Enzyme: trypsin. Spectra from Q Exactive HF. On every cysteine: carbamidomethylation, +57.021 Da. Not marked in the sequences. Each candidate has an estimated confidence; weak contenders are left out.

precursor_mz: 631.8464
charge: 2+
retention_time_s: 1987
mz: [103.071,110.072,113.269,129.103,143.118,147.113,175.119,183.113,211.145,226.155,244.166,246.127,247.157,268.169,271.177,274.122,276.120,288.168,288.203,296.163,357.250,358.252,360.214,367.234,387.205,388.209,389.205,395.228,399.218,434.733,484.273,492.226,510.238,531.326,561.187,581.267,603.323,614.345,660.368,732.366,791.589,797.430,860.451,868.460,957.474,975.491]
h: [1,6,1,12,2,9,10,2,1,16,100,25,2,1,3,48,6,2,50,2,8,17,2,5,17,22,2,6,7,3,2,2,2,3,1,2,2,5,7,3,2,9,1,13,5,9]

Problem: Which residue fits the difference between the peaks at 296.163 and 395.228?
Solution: For a gap of 99.065, the match is valine (V), with residue mass 99.068.

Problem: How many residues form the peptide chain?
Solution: A total of 11 residues.

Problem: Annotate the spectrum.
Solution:
288.20 y2
868.46 y7
175.12 y1
975.49 b9
797.43 y6
399.22 y6 2+
660.37 y5
110.07 imm. H
395.23 b4
367.23 a4
957.47 b9-H2O
434.73 y7 2+
531.33 y4
271.18 y2-NH3
732.37 b7
603.32 b6
296.16 b3
484.27 y8 2+
860.45 b8
268.17 a3

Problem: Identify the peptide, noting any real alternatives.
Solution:
- [-17.0265]-QLAVAHEKDIR, probability 99%

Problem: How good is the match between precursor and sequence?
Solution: The error is +0.3 ppm relative to the theoretical m/z of 631.8462.

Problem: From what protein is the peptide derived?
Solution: Electron transfer flavoprotein-ubiquinone oxidoreductase, mitochondrial (ETFDH, Q16134), residues 89 to 99.

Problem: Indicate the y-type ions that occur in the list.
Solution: y1, y2, y4, y5, y6, y7 and y8.

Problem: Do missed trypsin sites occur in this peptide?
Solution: The peptide has 1, after K8.